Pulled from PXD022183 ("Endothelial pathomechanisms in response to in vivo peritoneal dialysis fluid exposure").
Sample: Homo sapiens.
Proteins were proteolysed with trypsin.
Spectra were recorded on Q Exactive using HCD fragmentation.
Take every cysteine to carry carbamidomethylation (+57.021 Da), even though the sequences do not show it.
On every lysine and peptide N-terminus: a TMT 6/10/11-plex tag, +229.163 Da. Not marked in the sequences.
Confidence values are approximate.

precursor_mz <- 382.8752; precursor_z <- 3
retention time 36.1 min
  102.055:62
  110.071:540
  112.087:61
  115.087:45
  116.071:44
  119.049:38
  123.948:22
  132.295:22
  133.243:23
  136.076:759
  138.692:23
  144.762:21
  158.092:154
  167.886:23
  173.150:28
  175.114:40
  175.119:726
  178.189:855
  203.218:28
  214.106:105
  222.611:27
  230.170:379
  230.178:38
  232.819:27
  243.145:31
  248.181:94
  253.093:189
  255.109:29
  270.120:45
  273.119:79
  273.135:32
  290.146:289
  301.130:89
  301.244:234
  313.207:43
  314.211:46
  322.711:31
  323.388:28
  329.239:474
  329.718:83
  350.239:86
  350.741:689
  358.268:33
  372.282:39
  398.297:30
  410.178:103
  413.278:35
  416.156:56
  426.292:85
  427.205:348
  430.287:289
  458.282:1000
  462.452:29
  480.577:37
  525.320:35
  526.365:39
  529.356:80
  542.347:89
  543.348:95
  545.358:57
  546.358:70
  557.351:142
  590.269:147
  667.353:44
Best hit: VEVYHDR [98%]
Modifications: only the fixed ones; Elemental formula: C48[13C]4H80N13[15N]O15; Calculated mass: 1145.6032 Da; Precursor mass error: +0.5 ppm; Taxon: Homo sapiens; Observed mass: 1145.604 Da; Residues the ladder does not order: none
Explained peaks: 458.28 = b2, 136.08 = immonium Y, 175.12 = y1, 110.07 = immonium H, 329.24 = b1, 230.17 = intact tag, 427.21 = y3, 430.29 = a2, 290.15 = y2, 301.24 = a1, 253.09 = int HD, 158.09 = y1-NH3, 590.27 = y4, 557.35 = b3, 214.11 = y3^2+, 410.18 = y3-NH3, 301.13 = int YH, 529.36 = a3, 273.12 = y2-NH3, 102.06 = immonium E, 112.09 = immonium R-NH3, 416.16 = int YHD, 273.14 = int YH-CO